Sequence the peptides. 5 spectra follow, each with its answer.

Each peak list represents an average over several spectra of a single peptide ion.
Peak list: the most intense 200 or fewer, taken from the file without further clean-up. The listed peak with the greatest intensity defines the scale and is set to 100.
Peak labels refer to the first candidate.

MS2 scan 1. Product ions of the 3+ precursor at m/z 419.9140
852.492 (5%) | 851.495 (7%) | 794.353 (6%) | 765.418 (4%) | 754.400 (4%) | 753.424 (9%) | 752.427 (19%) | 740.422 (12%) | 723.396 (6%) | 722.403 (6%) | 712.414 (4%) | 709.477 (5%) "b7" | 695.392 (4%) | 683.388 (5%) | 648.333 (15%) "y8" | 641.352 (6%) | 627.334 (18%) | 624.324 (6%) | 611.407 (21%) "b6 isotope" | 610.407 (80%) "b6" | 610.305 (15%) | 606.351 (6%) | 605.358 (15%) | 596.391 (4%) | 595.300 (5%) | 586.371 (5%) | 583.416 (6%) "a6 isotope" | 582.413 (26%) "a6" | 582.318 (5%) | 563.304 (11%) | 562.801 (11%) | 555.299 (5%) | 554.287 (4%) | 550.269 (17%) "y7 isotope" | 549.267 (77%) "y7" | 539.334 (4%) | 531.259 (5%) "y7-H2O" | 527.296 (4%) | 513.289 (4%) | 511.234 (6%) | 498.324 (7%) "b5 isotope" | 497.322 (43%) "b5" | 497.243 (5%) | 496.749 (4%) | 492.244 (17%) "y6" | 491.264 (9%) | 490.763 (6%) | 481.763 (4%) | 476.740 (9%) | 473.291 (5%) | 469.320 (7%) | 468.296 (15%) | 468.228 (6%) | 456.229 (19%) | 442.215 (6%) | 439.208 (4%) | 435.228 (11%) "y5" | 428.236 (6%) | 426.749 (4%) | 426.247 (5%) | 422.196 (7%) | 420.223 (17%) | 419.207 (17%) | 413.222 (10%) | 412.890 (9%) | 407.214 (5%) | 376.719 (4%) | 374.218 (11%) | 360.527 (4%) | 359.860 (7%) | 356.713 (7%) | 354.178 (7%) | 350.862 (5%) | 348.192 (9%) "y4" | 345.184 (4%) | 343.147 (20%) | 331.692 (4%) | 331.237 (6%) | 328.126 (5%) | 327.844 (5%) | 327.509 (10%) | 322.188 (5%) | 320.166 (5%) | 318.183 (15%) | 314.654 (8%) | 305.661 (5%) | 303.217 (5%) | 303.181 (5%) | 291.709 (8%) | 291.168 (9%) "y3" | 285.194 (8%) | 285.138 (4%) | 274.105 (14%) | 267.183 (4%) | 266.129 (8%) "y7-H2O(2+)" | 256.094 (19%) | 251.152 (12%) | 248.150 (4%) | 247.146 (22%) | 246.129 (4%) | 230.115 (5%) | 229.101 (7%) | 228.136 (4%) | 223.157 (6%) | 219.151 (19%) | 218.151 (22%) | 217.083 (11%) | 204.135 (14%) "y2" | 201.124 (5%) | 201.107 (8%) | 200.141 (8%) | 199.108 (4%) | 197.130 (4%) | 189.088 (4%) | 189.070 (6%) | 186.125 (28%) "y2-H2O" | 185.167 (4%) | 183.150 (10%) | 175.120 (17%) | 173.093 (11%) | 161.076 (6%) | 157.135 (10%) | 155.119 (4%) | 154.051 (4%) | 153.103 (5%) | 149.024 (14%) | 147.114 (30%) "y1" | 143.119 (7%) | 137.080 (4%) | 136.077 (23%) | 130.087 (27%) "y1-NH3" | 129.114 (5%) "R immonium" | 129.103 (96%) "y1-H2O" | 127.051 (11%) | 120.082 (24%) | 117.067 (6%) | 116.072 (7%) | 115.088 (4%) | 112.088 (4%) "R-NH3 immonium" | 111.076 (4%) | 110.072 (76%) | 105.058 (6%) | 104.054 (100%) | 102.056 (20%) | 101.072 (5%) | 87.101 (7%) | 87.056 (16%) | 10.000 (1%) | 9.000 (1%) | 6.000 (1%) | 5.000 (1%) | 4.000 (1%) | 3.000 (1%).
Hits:
1. GRVLALVGGSGSGK	99%
Intensity explained: 32%

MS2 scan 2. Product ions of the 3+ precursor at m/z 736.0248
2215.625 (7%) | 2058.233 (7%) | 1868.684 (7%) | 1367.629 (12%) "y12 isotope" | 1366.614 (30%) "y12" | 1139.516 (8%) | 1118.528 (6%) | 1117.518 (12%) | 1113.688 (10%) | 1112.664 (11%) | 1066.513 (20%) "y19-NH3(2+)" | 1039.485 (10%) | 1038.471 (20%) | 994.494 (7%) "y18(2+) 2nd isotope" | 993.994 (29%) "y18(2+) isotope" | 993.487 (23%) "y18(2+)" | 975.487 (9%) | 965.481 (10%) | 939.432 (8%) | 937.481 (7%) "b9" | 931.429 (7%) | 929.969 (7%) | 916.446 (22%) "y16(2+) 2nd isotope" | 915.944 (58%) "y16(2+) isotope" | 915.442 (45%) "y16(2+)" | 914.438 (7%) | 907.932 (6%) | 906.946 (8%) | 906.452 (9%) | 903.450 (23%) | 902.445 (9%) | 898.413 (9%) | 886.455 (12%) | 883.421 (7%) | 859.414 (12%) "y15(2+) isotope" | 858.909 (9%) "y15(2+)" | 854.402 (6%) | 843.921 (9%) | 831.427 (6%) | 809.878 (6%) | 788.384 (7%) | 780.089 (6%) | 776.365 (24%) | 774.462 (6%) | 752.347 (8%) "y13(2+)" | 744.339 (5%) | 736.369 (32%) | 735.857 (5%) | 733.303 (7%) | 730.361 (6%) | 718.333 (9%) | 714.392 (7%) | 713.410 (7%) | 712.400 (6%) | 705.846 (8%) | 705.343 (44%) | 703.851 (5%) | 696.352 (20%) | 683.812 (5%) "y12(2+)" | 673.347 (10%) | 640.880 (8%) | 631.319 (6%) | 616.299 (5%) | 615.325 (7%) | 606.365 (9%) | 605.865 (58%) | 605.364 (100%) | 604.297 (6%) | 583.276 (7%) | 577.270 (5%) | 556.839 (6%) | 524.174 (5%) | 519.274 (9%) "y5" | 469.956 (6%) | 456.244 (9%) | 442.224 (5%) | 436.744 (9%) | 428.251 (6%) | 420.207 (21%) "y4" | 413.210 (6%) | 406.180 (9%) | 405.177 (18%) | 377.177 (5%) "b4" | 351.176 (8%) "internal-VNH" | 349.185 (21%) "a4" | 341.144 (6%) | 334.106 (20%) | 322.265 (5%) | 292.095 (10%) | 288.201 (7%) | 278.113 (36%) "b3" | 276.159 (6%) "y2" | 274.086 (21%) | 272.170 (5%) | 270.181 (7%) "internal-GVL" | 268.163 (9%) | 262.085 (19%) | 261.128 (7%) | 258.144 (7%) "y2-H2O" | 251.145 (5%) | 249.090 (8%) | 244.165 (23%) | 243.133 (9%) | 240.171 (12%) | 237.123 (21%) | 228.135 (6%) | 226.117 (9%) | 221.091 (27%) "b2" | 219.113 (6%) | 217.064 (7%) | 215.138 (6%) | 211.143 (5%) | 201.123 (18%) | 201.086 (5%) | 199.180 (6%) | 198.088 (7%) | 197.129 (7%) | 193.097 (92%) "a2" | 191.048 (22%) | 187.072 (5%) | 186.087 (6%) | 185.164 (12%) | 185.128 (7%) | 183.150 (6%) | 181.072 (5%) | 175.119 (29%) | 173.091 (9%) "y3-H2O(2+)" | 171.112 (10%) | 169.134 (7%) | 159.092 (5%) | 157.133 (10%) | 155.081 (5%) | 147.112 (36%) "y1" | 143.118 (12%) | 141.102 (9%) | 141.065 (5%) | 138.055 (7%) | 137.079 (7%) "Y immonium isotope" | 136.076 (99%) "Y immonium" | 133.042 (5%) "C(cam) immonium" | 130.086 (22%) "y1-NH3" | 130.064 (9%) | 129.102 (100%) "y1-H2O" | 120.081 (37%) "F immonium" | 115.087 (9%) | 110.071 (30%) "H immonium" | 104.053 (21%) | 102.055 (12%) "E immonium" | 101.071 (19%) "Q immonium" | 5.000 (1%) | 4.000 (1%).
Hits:
1. GYGVLVNHPQC[Carbamidomethyl]VSFEVGSEK	99%
Intensity explained: 42%

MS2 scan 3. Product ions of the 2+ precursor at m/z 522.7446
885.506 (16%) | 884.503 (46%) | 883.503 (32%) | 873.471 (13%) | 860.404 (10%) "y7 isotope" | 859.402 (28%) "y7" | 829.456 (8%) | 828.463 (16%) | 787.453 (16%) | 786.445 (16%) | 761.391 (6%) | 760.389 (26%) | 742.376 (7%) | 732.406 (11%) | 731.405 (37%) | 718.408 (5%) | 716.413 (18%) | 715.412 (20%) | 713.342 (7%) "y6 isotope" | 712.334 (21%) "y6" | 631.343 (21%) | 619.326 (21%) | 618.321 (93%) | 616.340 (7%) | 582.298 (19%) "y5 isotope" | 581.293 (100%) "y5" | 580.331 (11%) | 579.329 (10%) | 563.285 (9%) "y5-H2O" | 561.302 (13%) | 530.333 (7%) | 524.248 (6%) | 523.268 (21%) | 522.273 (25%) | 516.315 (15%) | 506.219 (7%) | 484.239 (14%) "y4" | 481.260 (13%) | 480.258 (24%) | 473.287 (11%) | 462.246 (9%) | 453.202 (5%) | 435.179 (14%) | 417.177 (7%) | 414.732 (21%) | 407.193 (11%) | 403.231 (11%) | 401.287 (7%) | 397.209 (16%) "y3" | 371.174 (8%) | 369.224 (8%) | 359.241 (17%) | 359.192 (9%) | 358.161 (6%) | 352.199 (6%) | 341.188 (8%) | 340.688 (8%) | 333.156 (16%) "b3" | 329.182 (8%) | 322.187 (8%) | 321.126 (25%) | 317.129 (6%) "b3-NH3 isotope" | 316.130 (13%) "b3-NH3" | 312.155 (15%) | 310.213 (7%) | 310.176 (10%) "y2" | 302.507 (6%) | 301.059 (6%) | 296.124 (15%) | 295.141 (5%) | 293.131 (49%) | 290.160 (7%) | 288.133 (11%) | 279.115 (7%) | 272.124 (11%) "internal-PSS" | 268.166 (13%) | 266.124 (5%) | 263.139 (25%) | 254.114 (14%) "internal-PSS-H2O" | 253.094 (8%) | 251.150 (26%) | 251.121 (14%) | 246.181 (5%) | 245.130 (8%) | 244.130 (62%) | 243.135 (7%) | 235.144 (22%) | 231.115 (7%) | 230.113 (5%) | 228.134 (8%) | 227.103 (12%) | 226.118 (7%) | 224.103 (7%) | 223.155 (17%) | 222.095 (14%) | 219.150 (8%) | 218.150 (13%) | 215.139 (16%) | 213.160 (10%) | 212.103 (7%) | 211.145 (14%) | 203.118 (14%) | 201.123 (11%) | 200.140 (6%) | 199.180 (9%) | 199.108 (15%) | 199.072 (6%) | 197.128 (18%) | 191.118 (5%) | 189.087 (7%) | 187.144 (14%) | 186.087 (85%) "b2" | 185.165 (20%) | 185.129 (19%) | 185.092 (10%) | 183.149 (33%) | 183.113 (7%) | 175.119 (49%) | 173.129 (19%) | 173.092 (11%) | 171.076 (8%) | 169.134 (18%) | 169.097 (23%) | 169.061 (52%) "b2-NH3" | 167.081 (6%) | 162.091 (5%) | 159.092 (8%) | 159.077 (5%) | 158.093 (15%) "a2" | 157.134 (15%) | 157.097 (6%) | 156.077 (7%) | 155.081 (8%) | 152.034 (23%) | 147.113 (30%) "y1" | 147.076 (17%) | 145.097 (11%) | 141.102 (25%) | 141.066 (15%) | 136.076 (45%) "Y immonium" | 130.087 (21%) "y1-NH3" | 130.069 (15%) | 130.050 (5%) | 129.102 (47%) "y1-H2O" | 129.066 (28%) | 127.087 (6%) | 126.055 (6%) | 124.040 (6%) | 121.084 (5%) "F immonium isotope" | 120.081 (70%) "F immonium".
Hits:
1. GQFMPSSYK	99%
Intensity explained: 27%

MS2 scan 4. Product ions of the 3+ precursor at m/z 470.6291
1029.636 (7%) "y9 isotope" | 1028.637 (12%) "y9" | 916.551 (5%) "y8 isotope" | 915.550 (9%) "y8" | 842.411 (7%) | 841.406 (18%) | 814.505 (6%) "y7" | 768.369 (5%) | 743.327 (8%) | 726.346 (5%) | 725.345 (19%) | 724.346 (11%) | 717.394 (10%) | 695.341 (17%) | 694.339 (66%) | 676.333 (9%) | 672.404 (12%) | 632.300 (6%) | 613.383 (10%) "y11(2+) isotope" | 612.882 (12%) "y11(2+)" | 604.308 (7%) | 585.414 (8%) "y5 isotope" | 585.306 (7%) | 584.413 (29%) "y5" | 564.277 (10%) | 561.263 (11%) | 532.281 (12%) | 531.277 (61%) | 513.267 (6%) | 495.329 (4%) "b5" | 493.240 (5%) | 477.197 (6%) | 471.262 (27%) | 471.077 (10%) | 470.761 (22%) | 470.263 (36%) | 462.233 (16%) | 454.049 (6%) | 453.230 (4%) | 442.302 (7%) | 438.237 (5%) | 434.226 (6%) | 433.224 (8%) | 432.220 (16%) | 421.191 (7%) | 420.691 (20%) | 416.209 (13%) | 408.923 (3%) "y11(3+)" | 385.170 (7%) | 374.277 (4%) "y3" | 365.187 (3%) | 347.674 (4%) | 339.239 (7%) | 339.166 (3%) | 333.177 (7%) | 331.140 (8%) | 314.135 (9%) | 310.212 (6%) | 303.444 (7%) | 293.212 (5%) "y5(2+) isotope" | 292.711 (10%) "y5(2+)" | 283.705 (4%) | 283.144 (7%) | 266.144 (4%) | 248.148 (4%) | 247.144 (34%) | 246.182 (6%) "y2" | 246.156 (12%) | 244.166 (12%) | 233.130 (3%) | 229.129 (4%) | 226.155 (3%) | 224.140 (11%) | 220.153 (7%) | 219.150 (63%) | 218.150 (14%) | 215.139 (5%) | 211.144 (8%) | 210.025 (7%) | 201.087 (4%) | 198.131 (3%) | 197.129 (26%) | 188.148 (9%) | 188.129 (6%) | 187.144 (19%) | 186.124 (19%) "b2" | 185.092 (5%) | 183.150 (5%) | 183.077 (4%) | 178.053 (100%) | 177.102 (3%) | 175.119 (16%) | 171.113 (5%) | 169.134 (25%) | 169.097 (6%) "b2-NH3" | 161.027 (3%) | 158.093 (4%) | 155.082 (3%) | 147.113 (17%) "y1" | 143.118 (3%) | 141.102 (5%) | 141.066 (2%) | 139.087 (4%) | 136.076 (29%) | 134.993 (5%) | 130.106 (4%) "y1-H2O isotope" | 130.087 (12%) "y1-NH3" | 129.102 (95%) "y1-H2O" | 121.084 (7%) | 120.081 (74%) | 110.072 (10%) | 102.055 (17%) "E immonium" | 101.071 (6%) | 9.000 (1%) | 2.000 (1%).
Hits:
1. GKPVLTTEPLKVK	90%
Intensity explained: 21%

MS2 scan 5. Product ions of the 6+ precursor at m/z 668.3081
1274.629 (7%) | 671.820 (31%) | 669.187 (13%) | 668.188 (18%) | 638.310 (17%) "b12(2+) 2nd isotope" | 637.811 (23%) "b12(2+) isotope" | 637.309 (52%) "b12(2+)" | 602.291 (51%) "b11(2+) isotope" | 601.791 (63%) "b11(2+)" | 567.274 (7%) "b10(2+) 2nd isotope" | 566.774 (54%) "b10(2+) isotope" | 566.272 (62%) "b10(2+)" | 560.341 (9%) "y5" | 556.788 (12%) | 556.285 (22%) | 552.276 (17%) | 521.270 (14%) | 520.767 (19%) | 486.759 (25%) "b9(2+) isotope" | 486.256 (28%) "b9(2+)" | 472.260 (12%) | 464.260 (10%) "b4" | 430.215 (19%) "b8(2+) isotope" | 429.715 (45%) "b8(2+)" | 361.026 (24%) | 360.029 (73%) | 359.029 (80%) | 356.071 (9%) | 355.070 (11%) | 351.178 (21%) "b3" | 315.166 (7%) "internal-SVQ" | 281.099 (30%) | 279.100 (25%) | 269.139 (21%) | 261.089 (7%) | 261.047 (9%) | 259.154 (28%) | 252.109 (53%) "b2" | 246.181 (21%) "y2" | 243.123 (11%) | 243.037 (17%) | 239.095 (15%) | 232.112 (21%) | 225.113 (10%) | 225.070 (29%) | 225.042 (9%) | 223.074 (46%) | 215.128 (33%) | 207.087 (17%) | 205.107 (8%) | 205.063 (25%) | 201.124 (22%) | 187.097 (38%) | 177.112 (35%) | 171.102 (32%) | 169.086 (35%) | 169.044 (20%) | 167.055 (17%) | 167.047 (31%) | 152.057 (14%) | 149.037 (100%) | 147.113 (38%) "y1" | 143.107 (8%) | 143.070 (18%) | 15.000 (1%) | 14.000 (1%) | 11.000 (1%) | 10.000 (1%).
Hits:
1. HNVIEAHGLC[Carbamidomethyl]AAC[Carbamidomethyl]VEVEAC[Carbamidomethyl]RHPEQC[Carbamidomethyl]QHDHSVQVK	90%
Intensity explained: 36%

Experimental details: This sample is of Escherichia coli origin. The method of fragmentation was HCD.